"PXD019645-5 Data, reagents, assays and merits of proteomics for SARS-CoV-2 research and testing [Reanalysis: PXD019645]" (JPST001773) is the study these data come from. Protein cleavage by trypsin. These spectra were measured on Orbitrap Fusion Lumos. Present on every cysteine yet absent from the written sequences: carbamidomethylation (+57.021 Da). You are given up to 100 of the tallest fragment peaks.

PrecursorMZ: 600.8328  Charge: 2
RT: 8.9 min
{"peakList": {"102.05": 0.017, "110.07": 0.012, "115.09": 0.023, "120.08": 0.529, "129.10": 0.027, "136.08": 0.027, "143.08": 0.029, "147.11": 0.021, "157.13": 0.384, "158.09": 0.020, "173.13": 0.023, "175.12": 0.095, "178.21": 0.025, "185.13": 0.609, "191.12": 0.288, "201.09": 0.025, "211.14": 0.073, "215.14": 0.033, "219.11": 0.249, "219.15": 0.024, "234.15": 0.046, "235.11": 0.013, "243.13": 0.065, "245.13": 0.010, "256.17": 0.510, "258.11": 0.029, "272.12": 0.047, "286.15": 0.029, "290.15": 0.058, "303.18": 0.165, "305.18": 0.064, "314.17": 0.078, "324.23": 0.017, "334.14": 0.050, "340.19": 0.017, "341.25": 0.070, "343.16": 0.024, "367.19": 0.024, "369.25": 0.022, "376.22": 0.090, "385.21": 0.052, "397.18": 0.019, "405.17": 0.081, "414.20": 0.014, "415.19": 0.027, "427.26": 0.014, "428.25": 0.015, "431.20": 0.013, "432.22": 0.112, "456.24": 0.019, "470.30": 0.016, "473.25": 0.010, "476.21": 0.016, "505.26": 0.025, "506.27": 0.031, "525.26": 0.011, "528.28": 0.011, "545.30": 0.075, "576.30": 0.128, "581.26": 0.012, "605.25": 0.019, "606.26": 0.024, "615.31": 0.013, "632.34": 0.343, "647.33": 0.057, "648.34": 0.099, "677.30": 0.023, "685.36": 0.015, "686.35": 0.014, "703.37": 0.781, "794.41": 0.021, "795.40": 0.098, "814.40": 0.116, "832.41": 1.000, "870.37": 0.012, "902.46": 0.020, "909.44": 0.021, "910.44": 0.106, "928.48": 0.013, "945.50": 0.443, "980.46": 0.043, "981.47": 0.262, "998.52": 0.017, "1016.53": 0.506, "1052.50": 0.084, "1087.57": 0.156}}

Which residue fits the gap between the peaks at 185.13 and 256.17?
Gap of 71.04 observed, consistent with residue mass 71.04 for alanine (A).

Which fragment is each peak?
102.05 immonium E, 115.09 int AA-CO, 143.08 int AA, 157.13 a2, 158.09 y1-NH3, 175.12 y1, 185.13 b2, 201.09 int EA, 215.14 int LE-CO, 243.13 int LE, 256.17 b3, 258.11 int EQ, 286.15 y2-NH3, 303.18 y2, 314.17 int ALE, 341.25 a4, 369.25 b4, 385.21 int AALE, 415.19 y3-NH3, 432.22 y3, 545.30 y4, 615.31 y5-NH3, 632.34 y5, 685.36 y6-H2O, 686.35 y6-NH3, 703.37 y6, 814.40 y7-H2O, 832.41 y7, 945.50 y8, 998.52 y9-H2O, 1016.53 y9, 1087.57 y10

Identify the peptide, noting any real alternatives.
LAALEASIEQR
Confidence in the match: 99%

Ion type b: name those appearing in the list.
b2, b3 and b4.

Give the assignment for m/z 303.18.
m/z: 303.18 | Ion: y2 | Description: the last 2 residues (QR), charge 1+